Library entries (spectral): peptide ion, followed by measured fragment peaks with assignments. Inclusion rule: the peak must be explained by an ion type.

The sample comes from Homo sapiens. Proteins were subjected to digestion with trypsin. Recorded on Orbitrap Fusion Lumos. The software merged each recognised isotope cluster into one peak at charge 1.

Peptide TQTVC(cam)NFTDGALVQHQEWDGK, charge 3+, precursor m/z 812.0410
* 120.081: 18 <imm(F)>
* 129.102: 91 <y1-H2O>
* 133.043: 15 <imm(C(cam))>
* 173.128: 16 <int. TV-CO>
* 201.123: 39 <int. TV>
* 202.119: 20 <a2>
* 204.134: 182 <y2>
* 212.103: 40 <b2-H2O>
* 213.087: 37 <b2-NH3>
* 230.113: 475 <b2>
* 275.080: 67 <int. C(cam)N>
* 313.150: 195 <b3-H2O>
* 319.160: 94 <y3>
* 331.160: 199 <b3>
* 412.218: 126 <b4-H2O>
* 422.148: 19 <int. C(cam)NF>
* 505.240: 109 <y4>
* 741.849: 35 <y13²⁺>
* 745.316: 21 <y6-NH3>
* 762.335: 72 <y6>
* 792.376: 112 <y14²⁺>
* 899.399: 202 <y7>
* 934.414: 24 <b8-H2O>
* 1009.449: 76 <y8-H2O>
* 1027.456: 217 <y8>
* 1108.506: 22 <y9-H2O>
* 1126.524: 267 <y9>
* 1239.613: 113 <y10>
* 1367.657: 78 <y12>
* 1482.699: 27 <y13>
* 1583.735: 31 <y14>
* 1730.807: 155 <y15>
* 1844.847: 200 <y16>
* 1987.861: 256 <y17-NH3>
* 2004.885: 935 <y17>
* 2103.950: 434 <y18>
* 2187.983: 99 <y19-NH3>
* 2204.999: 1000 <y19>
Estimated probability: 99%